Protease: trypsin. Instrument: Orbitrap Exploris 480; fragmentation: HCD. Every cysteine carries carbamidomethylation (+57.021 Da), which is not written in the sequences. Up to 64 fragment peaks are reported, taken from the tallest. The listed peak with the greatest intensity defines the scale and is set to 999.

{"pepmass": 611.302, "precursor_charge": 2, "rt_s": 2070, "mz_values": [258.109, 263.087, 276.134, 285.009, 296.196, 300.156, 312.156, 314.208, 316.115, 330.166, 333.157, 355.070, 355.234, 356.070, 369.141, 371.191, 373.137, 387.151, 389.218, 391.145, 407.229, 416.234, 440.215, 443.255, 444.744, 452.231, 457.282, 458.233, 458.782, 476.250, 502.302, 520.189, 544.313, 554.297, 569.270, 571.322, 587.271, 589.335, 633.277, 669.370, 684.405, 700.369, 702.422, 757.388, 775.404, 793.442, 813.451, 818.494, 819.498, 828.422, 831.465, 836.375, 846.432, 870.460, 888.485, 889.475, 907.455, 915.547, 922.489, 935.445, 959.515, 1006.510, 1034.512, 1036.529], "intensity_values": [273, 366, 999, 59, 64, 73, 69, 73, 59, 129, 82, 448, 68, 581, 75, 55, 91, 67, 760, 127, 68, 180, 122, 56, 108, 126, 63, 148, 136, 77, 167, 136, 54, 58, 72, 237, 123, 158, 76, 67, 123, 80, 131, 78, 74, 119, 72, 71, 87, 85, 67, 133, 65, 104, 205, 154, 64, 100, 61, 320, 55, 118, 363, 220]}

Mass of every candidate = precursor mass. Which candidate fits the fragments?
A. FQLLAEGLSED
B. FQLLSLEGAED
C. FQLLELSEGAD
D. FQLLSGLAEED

Result: B, FQLLSLEGAED. b and y ions matched in the spectrum: 5 for A, 12 for B, 5 for C and 7 for D.

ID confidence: confident, 99%
Peak assignments:
258.109 int. EGA
263.087 y(2)
276.134 b(2)
296.196 int. LLS-H2O
300.156 int. LEG
312.156 int. SLE-H2O
314.208 int. LLS
316.115 y(3)-H2O
330.166 int. SLE
355.234 int. QLL
371.191 int. LEGA
373.137 y(4)-H2O
387.151 int. EGAE
389.218 b(3)
391.145 y(4)
502.302 b(4)
520.189 y(5)
571.322 b(5)-H2O
589.335 b(5)
633.277 y(6)
684.405 b(6)-H2O
702.422 b(6)
813.451 b(7)-H2O
831.465 b(7)
888.485 b(8)
959.515 b(9)